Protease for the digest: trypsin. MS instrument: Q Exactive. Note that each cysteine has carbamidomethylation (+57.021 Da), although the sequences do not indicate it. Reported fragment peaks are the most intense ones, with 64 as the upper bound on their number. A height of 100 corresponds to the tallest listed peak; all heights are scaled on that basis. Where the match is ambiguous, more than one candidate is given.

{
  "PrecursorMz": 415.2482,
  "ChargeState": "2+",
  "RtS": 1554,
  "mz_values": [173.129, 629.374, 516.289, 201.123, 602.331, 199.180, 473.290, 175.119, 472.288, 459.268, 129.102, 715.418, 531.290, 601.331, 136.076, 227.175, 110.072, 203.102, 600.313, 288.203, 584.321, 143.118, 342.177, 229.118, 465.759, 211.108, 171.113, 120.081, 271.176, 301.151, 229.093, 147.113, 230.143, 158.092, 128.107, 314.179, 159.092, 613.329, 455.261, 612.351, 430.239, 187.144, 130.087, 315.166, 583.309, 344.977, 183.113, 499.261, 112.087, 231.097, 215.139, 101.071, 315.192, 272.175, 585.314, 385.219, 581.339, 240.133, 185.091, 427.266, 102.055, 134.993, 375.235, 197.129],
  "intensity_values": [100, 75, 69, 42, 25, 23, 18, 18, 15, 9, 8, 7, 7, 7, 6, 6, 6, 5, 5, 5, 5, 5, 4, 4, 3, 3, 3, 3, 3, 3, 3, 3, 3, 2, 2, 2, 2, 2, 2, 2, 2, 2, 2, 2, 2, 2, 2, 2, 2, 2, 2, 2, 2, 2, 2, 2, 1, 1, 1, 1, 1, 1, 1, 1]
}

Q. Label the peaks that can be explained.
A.
y(1)	175.12
y(2)	288.20
y(4)	459.27
y(5)	516.29
y(6)	629.37
y(6)(2+)	315.19
b(2)	201.12
y(1)-17	158.09
y(2)-17	271.18
y(3)-17	385.22
y(5)-17	499.26
y(6)-17	612.35
b(2)-18	183.11
a(2)	173.13
internal LG-28	143.12
internal LG	171.11
internal LL-28	199.18
internal LL	227.18
internal GGN	229.09
internal LGGN	342.18
immonium R-17	112.09

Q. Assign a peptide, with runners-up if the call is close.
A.
  SLLGGNIR, 0.99